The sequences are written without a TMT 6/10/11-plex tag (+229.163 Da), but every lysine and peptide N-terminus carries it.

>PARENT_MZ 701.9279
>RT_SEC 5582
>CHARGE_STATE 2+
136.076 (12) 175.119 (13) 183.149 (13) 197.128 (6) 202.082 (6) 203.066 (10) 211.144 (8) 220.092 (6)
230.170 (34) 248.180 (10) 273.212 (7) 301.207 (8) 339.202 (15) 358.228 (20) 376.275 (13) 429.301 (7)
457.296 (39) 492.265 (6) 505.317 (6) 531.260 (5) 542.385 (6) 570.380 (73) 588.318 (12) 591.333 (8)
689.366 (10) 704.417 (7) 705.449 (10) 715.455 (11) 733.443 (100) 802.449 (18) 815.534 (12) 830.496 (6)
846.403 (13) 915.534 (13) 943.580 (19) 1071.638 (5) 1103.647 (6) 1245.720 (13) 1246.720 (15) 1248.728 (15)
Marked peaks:
- 175.119: y1 +R
- 815.534: y7
- 301.207: b1 +A
- 588.318: b4 +ATD
- 689.366: b5 +T
- 802.449: b6 +L
- 915.534: b7 +L
- 273.212: a1
- 230.170: cleaved tag
Candidate: AATDTLLLLSR [probable, 90%]
Mods: only the fixed ones
Calculated mass: 1401.8394 Da
Explained intensity: 20%
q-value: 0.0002
Measured neutral mass: 1401.841 Da
Residues the ladder does not order: A2-D4, L8-S10

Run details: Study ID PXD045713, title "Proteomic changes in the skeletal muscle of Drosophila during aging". The specimen is from Drosophila melanogaster. Sample details: run type: fraction series; strain: w1118; material: thorax (skeletal muscle), male; mixed conditions: age 1 week and 8 weeks; fraction: 1. Protein cleavage by trypsin. Fragment spectra were generated by HCD and measured on Orbitrap Fusion.